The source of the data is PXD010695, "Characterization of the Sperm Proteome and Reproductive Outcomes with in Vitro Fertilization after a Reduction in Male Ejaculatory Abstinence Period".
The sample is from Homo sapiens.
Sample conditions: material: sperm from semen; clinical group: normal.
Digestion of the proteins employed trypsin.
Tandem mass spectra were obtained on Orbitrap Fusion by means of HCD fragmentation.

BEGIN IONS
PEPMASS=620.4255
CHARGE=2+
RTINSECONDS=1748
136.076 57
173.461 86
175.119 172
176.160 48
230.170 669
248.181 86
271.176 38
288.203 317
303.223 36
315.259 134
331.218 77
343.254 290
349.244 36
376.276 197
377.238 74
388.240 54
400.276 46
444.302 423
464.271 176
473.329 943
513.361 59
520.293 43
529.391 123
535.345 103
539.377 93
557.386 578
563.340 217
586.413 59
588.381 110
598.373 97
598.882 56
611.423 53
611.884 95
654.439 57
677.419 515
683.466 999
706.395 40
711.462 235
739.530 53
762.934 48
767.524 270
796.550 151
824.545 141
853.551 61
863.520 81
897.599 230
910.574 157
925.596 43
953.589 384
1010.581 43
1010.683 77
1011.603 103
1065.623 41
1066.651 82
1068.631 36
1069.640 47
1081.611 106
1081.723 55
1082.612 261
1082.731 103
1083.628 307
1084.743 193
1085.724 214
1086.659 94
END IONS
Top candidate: (+229.16)-LTLPLPK(+229.16) (95%)
Elemental formula: C54[13C]8H108N10[15N]2O13; Theoretical neutral mass: 1238.8368 Da; Bond coverage: 6 of 6; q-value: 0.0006; Neutral mass: 1238.836 Da
Peaks accounted for: 683.466 -> y4, 473.329 -> y2, 230.170 -> intact tag, 557.386 -> b3, 444.302 -> b2, 343.254 -> b1, 767.524 -> b5, 897.599 -> y6, 376.276 -> y1, 796.550 -> y5, 315.259 -> a1, 529.391 -> a3, 539.377 -> b3-H2O, 586.413 -> y3, 654.439 -> b4, 611.423 -> p-H2O 2+, 739.530 -> a5